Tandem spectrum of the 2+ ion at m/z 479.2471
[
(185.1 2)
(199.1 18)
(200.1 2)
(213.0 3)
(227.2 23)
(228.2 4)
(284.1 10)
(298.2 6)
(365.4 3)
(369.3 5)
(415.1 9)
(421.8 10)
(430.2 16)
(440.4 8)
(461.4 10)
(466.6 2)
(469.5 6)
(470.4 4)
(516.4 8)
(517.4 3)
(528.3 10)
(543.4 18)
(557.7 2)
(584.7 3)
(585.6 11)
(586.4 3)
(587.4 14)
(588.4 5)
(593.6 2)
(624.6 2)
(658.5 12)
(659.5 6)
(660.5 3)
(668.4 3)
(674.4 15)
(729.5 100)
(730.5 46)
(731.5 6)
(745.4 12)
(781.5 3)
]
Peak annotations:
543.4  y4
430.2  y3
674.4  y5
745.4  y6
284.1  b3
421.8  y7^2
528.3  b5
415.1  b4
213.0  b2
185.1  a2
Potential peptides:
  DPAMIPWK (firm)
PTMs: none | Error: +0.7 ppm | Backbone bonds with an ion: 5 of 7 | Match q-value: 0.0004 | Measured neutral mass: 956.480 Da | Residues the ladder does not order: P6-K8

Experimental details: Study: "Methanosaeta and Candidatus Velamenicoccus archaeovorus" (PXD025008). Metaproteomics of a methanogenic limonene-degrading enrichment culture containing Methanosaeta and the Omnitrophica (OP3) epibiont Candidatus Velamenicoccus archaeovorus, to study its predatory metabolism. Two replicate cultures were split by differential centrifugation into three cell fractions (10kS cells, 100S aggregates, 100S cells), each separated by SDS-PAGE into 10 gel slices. Sample conditions: run type: fraction series; organism: Methanosaeta and Candidatus Velamenicoccus archaeovorus (enrichment culture); material: cells; medium: methanogenic medium with limonene as carbon source; fraction: gel slice 10. enzyme=trypsin. MS2 spectra: CID, acquired on LTQ Orbitrap Velos. Fragment masses are of low resolution, good to about 0.5 m/z.